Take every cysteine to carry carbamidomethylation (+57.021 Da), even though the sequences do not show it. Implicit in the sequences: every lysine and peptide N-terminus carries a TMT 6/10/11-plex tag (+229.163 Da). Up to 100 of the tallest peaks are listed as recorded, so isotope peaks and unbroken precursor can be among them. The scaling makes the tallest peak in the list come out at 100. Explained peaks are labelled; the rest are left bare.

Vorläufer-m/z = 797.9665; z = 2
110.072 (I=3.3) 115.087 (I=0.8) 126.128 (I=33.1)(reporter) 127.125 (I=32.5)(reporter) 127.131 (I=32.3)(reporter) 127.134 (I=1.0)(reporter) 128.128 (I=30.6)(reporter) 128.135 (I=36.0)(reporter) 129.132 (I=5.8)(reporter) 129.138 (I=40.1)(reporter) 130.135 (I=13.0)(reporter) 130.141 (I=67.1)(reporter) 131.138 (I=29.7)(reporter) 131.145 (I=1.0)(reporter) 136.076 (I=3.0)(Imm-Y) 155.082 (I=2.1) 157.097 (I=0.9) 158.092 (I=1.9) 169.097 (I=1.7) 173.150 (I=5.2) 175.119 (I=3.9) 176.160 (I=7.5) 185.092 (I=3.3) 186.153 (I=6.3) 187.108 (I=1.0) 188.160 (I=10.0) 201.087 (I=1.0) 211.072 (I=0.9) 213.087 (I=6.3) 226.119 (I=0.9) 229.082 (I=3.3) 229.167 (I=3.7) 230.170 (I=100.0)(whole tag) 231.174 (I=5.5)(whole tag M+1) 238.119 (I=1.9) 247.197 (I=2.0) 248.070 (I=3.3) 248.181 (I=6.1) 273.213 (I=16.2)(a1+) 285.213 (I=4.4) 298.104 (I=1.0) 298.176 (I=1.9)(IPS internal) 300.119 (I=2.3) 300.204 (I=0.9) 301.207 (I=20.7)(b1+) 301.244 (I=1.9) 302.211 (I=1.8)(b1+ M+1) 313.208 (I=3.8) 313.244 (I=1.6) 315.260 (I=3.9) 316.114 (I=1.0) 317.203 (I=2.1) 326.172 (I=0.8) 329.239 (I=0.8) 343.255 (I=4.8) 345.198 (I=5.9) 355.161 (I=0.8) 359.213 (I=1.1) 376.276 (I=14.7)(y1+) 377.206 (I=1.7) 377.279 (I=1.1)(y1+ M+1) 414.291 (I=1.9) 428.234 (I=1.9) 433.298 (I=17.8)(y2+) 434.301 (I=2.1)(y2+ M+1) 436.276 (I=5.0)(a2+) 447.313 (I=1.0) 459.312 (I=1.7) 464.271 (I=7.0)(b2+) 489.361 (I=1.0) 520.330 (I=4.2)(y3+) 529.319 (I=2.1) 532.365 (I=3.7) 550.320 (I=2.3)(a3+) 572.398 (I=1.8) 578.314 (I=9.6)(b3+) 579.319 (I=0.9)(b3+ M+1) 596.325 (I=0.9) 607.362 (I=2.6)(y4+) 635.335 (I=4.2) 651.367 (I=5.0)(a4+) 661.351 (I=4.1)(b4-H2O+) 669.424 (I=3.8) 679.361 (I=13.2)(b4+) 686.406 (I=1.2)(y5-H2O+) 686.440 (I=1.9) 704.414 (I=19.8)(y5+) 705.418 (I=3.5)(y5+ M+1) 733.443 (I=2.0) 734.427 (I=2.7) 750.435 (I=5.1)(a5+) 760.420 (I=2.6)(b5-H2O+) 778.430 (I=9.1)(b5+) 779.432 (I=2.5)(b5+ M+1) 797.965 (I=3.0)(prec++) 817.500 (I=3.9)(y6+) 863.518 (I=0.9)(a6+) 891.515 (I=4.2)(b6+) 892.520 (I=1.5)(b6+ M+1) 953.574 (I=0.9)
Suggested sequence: AYNTVIPSSGK - 99%
PTMs: only the fixed ones; Molecular formula: C66[13C]8H121N15[15N]2O21; Share of listed intensity explained: 81%; Neutral mass: 1593.918 Da; Residues the ladder does not order: none

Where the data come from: The sample was digested using trypsin. Instrument: Q Exactive HF, HCD.